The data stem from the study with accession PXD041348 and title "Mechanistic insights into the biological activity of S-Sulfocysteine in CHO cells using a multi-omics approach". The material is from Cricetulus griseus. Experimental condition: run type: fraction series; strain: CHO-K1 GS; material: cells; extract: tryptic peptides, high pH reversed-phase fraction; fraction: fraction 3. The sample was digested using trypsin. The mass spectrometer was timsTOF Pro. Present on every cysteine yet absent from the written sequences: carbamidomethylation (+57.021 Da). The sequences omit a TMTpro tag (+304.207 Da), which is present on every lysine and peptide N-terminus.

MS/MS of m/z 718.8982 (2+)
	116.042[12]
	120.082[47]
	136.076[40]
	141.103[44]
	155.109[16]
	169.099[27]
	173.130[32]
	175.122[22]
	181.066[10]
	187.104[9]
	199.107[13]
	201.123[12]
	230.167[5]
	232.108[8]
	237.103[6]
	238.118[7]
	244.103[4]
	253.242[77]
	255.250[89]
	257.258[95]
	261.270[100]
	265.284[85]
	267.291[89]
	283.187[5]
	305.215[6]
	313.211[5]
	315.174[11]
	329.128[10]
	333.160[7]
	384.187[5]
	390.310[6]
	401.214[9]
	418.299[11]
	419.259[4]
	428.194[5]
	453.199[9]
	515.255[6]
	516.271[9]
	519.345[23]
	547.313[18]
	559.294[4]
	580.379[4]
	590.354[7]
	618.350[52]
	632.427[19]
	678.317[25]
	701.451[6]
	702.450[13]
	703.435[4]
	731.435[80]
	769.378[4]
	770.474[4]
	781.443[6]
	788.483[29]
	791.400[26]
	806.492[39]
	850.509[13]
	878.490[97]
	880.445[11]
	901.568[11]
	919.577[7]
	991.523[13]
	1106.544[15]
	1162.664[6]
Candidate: NQALFPACVL (95%)
Mods: only the fixed ones; Elemental formula: C59[13C]7H106N14[15N]2O17S; Mass error: +0.0 ppm; Explained intensity: 23%; Bond coverage: 5 of 9; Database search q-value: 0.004
Assignments: 120.082 [Imm-F] | 305.215 [cleaved tag] | 329.128 [PAC internal] | 419.259 [b1] | 428.194 [PACV internal] | 547.313 [b2] | 559.294 [y5] | 590.354 [a3] | 618.350 [b3] | 703.435 [a4] | 731.435 [b4] | 850.509 [a5] | 878.490 [b5]